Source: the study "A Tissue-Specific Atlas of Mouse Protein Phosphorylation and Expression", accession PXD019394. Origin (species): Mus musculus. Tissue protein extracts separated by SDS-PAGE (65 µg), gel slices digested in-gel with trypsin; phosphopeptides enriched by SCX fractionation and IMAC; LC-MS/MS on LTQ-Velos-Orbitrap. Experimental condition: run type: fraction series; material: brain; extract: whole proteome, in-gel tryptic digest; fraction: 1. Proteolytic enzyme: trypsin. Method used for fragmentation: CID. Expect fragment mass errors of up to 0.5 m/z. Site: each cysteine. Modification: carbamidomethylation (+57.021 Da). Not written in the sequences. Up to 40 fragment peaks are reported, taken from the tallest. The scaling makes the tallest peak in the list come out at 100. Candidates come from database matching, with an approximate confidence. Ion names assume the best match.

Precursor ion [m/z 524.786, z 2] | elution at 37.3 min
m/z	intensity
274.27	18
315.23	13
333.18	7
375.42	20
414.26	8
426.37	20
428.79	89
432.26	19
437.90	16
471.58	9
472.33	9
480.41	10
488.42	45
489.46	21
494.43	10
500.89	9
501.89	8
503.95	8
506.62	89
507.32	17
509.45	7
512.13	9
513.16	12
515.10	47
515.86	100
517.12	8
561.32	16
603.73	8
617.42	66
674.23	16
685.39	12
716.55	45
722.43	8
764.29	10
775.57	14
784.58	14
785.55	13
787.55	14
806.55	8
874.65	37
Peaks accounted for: y2 +VR = 274.27 | y3 +T = 375.42 | y4 +L = 488.42 | y5 +E = 617.42 | y6 +V = 716.55 | y7 +A = 787.55 | y8 +S = 874.65 | y8²⁺ = 437.90 | b4 = 333.18 | b5 +V = 432.26 | b6 +E = 561.32 | b8 +LT = 775.57 | b4-H2O = 315.23 | b5-H2O = 414.26 | prec-H2O²⁺ = 515.86
Assignment: SSSAVELTVR, 99%
Mods: none
Explained intensity: 48%
Taxon: Mus musculus
Measured neutral mass: 1047.557 Da